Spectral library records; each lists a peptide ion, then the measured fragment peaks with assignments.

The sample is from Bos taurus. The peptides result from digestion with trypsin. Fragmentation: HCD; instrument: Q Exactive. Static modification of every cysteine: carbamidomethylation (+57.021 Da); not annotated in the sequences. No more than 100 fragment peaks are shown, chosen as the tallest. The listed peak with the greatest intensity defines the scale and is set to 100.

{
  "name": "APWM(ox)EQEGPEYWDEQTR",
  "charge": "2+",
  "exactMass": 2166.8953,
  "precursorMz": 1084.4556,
  "peakList": {"141.10": [18, "a2"],"147.11": 5,"154.78": 4,"159.09": [19, "imm(W)"],"169.10": [13, "b2"],"171.14": 4,"175.12": [17, "y1"],"216.59": 11,"216.62": 49,"225.09": 5,"226.12": 5,"253.10": 5,"276.17": [17, "y2"],"303.96": 5,"304.00": 13,"320.17": 6,"328.38": 5,"334.12": [5, "internal WM(ox)"],"338.18": 6,"355.18": [19, "b3"],"404.23": [17, "y3"],"431.17": [14, "internal PWM(ox)"],"434.23": 5,"438.21": [6, "b4-CH4SO"],"439.23": 6,"453.71": 4,"502.21": [20, "b4"],"533.27": [38, "y4"],"560.21": 9,"567.26": [9, "b5-CH4SO"],"573.73": 6,"631.25": [18, "b5"],"648.29": [48, "y5"],"688.28": [10, "internal PWM(ox)EQ"],"695.30": 6,"759.31": [17, "b6"],"817.32": [9, "internal PWM(ox)EQE"],"824.36": [10, "b7-CH4SO"],"834.37": [47, "y6"],"860.35": 8,"888.36": [24, "b7"],"889.34": 9,"927.35": [7, "b8-H2O"],"945.38": [13, "b8"],"968.42": 7,"968.91": 10,"997.43": [26, "y7"],"1000.91": 6,"1016.94": 12,"1021.91": 6,"1026.68": 9,"1043.44": 8,"1043.94": 13,"1048.94": [11, "y16 2+"],"1049.44": [16, "y16 2+ M+1"],"1052.45": [45, "precursor-CH4SO 2+"],"1067.48": 6,"1075.46": [7, "precursor-H2O 2+"],"1075.94": [24, "precursor-NH3 2+"],"1076.45": 19,"1089.92": 6,"1125.59": 8,"1223.53": [48, "y9"],"1280.55": [100, "y10"],"1391.58": [8, "y11-H2O"],"1409.60": [43, "y11"],"1436.79": 8,"1485.76": 9,"1520.63": [15, "b12"],"1537.66": [16, "y12"],"1648.67": [6, "y13-H2O"],"1666.72": [32, "y13"],"1749.74": [7, "y14-CH4SO"],"1750.72": 9,"1813.74": [12, "y14"],"1999.83": [8, "y15"]}
}
Reliability: very high